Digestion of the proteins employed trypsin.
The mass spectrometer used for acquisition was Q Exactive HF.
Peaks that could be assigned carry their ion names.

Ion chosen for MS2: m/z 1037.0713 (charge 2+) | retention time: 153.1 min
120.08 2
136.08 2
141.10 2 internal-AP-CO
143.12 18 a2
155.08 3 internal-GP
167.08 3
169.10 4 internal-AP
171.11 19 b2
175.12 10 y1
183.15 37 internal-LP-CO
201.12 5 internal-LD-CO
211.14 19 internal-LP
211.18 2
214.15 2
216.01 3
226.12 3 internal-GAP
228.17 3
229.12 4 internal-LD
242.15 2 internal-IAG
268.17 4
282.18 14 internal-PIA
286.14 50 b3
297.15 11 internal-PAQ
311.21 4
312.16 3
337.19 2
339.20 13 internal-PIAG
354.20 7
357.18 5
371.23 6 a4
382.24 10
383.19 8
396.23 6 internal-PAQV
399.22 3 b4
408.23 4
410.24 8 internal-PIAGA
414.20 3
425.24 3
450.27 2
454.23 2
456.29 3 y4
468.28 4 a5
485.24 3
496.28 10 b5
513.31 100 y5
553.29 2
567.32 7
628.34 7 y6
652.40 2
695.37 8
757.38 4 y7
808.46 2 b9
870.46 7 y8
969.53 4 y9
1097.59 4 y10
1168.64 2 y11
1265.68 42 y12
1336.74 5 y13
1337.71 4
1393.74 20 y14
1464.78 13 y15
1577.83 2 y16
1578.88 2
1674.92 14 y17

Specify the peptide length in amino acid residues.
It contains 21 residues.

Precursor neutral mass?
2072.128 Da, found by subtracting 1.00728 from the m/z and multiplying the difference by 2.

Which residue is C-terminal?
R (arginine).

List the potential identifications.
GLDLPIAGAPAQVIEDGPAIR (0.99)

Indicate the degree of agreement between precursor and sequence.
Error +0.7 ppm vs. calculated m/z 1037.0706.

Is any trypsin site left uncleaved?
None.